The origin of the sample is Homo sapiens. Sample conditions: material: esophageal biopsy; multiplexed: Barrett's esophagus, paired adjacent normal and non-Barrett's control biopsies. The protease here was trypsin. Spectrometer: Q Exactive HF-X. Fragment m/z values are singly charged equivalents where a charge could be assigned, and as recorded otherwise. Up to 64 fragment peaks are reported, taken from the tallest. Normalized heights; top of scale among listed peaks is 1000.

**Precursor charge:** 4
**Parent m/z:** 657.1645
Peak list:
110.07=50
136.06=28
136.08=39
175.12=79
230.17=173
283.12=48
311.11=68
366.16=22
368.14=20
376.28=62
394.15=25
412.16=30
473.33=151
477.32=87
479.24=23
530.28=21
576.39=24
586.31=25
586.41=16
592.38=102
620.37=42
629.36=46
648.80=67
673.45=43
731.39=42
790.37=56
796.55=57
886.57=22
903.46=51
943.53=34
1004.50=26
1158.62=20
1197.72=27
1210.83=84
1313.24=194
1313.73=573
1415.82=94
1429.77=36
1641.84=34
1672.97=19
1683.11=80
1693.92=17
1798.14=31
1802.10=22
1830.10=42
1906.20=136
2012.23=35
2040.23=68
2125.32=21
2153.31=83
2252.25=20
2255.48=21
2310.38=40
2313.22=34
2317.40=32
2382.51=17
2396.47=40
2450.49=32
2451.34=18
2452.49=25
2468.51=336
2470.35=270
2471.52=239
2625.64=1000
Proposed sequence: LEEVK[TMT6plex]DK[TMT6plex]DGK[TMT6plex]PLLPK[TMT6plex] [near certain, 99%]
Bonds covered: 7 of 14; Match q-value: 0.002; Source protein: Calpastatin (CAST, P20810); Neutral mass: 2624.629 Da; Residues whose order the peaks leave open: L1-K5, K7-D8, G9-K10, P11-L12
Marked peaks:
2625.64: prec
230.17: cleaved tag
473.33: y2
1415.82: b8
1210.83: y7
2153.31: b13
1683.11: y9
2040.23: b12
376.28: y1
796.55: y5
1830.10: b10
2012.23: a12
943.53: b6
1798.14: y10
1802.10: a10
2125.32: a13
586.41: y3